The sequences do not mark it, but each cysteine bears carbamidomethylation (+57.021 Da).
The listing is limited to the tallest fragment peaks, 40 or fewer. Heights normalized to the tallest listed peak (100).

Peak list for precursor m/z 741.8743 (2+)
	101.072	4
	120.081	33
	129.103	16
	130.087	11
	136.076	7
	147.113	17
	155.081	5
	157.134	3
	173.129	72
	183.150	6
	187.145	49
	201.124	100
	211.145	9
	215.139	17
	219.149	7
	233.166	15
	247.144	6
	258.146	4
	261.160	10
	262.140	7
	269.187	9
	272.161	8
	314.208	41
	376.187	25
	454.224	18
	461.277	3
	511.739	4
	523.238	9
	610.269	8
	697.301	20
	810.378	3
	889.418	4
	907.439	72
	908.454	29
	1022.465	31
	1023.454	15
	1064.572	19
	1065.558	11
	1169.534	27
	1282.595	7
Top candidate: SLLFDPLSSSSSN(+0.98)K - firm
Precursor error: +6.1 ppm
Protein match: Aminopeptidase N (ANPEP, P15144)
Organism: Homo sapiens
Residues whose order the peaks leave open: S1-L2
Annotation: 120.081 (F immonium), 129.103 (y1-18), 130.087 (y1-17), 147.113 (y1), 173.129 (a2), 183.150 (int(PL-28)), 201.124 (b2), 211.145 (int(PL)), 233.166 (int(LF-28)), 261.160 (int(LF)), 262.140 (y2), 314.208 (b3), 376.187 (int(LFD)), 454.224 (y9(2+)), 461.277 (b4), 511.739 (y10(2+)), 523.238 (y5), 610.269 (y6), 697.301 (y7), 810.378 (y8), 907.439 (y9), 1022.465 (y10), 1169.534 (y11)

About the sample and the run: Sample source (organism): Homo sapiens. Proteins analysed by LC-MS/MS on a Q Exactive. Fragmented using HCD.